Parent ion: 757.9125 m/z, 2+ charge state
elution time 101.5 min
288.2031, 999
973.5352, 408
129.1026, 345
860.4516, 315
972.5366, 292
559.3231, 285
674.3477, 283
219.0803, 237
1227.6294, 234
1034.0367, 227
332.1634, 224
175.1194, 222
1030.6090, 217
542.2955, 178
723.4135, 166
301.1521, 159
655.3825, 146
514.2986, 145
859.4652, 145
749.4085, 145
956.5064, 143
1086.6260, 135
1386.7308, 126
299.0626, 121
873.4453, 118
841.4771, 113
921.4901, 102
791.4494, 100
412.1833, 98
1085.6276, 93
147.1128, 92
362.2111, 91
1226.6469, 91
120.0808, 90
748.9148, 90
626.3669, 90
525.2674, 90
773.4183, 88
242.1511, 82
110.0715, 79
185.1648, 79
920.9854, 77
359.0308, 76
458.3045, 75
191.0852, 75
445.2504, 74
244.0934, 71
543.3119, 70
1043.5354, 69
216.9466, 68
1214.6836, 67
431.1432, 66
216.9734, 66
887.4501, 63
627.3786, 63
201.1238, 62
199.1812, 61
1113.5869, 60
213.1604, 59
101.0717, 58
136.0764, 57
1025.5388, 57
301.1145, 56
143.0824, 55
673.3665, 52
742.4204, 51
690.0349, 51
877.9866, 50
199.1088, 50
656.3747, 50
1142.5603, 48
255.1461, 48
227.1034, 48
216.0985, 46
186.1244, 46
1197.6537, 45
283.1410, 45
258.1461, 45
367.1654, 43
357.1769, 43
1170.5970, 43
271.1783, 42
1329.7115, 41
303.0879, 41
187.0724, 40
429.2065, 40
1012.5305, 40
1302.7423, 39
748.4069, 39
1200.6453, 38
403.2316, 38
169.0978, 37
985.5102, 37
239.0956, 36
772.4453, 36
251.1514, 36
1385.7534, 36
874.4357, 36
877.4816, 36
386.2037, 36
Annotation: 101.0717 -> Imm-Q, 169.0978 -> b2-NH3, 175.1194 -> y1, 186.1244 -> b2, 201.1238 -> internal LS, 216.0985 -> internal DQ-CO, 242.1511 -> internal QI, 244.0934 -> internal DQ, 271.1783 -> y2-NH3, 283.1410 -> b3-H2O, 288.2031 -> y2, 301.1145 -> internal GDQ, 301.1521 -> b3, 357.1769 -> internal DQI, 386.2037 -> y3-NH3, 403.2316 -> y3, 412.1833 -> b4-NH3, 429.2065 -> b4, 514.2986 -> a5, 525.2674 -> b5-NH3, 542.2955 -> b5, 559.3231 -> y5, 655.3825 -> b6, 674.3477 -> y6, 742.4204 -> b7, 748.9148 -> precursor-H2O 2+, 749.4085 -> precursor-NH3 2+, 773.4183 -> y7, 841.4771 -> b8, 860.4516 -> y8, 956.5064 -> b9, 973.5352 -> y9, 1086.6260 -> y10, 1197.6537 -> y11-NH3, 1214.6836 -> y11, 1227.6294 -> b12, 1329.7115 -> y12, 1386.7308 -> y13
Best match: KGDQILSVN[Deamidated]GVDLR 0.99
Formula: C64H111N19O23 | Theoretical neutral mass: 1513.8100 Da | Precursor error: +0.3 ppm | Bond coverage: 12 of 13 | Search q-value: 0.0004 | Species: Homo sapiens | Residues whose order the peaks leave open: G10-V11

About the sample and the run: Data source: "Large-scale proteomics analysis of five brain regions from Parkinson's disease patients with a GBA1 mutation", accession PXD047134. Organism of origin: Homo sapiens. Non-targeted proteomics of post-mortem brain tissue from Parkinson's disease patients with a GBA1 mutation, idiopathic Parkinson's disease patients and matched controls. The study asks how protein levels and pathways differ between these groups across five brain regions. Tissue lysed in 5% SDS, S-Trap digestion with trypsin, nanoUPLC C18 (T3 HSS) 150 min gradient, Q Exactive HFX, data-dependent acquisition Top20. Sample details: material: brain tissue; clinical group: idiopathic Parkinson's disease. Peptides were produced with trypsin as the protease. These are HCD spectra.